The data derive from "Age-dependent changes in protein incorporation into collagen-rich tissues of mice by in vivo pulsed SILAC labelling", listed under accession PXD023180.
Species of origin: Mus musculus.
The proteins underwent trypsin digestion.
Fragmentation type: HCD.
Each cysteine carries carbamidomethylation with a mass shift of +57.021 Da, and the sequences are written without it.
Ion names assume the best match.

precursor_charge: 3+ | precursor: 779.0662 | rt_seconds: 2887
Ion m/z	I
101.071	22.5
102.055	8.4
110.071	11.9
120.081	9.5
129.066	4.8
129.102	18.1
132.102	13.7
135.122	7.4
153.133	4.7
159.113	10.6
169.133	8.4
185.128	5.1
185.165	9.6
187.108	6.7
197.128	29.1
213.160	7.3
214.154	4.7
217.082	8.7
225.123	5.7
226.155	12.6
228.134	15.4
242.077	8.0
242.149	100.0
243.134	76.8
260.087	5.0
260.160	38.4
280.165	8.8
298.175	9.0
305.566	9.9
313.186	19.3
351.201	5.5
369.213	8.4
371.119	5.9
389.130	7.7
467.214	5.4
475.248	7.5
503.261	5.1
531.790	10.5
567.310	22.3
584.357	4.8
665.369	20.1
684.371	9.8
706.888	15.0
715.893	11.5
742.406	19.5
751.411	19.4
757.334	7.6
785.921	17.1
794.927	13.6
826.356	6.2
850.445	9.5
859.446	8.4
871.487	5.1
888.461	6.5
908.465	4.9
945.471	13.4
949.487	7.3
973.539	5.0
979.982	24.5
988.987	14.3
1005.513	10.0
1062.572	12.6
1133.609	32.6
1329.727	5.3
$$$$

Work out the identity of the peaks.
y1 +L: 132.102
y2 +Q: 260.160
b2 +KP: 226.155
b6: 684.371
b8 +QH: 949.487
b8^2+: 475.248
b9 +L: 1062.572
b9^2+: 531.790
b10 +A: 1133.609
b10^2+: 567.310
b12 +PV: 1329.727
b12^2+: 665.369
b13^2+ +T: 715.893
b14^2+ +A: 751.411
b15^2+ +S: 794.927
b16^2+ +E: 859.446
b18^2+ +GD: 945.471
b19^2+ +S: 988.987
y2-H2O: 242.149
y2-NH3: 243.134
b13-H2O^2+: 706.888
b14-H2O^2+: 742.406
b15-H2O^2+: 785.921
b16-H2O^2+: 850.445
b19-H2O^2+: 979.982
internal-SV-CO: 159.113
internal-PV-CO: 169.133
internal-LA: 185.128
internal-SV: 187.108
internal-PV: 197.128
internal-SE: 217.082
internal-VQ: 228.134
internal-GDS-H2O: 242.077
internal-GDS: 260.087
internal-PVT-H2O: 280.165
internal-PVT: 298.175
internal-APVT: 369.213
internal-SEGD: 389.130
immonium Q: 101.071
immonium E: 102.055
immonium H: 110.071
immonium F: 120.081

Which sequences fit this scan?
KPPVFDQHLAPVTASEGDSVQL
Match probability: 99%
Could also be: none

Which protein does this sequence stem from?
Titin (Ttn, A2ASS6), residues 9232 to 9253.

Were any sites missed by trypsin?
Count: 0.

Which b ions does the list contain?
b2, b6, b8, b9, b10, b12, b13, b14, b15, b16, b18 and b19.